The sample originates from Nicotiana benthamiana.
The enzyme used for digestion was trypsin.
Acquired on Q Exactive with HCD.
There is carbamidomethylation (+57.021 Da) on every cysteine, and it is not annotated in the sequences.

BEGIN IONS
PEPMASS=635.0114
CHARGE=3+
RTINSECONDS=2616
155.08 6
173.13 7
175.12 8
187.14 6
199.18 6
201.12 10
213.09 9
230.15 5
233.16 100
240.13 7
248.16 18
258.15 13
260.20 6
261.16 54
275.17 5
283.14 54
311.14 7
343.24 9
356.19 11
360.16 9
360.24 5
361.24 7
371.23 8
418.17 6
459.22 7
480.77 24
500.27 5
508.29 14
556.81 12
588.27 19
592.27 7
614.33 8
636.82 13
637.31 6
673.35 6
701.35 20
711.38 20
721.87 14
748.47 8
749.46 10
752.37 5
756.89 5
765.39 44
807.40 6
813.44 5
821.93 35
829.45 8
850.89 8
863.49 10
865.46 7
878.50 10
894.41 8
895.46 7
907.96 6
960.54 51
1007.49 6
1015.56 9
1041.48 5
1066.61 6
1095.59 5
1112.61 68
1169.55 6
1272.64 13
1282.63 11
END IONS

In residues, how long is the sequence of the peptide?
It has 16 residues.

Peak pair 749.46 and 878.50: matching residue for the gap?
The gap amounts to 129.04; the matching residue is glutamate (E) at residue mass 129.04.

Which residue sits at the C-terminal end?
That is lysine (K).

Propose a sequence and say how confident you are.
LFLSGLCPHELFQLTK
P(correct): 0.99
Other candidates: none close

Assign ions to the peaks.
int(LS-CO) 173.13, int(LS) 201.12, y2-H2O+ 230.15, a2+ 233.16, int(LSG-H2O) 240.13, y2+ 248.16, int(LSG) 258.15, b2+ 261.16, y3-H2O+ 343.24, y3+ 361.24, int(LSGL) 371.23, y8++ 508.29, y9++ 556.81, y10++ 636.82, y12++ 721.87, y6+ 749.46, int(PHELFQ) 752.37, y13++ 765.39, y14++ 821.93, y7+ 878.50, y15++ 895.46, y8+ 1015.56, y9-NH3+ 1095.59, y9+ 1112.61, y10+ 1272.64

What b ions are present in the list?
b2.

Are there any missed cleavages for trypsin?
Missed cleavages: none.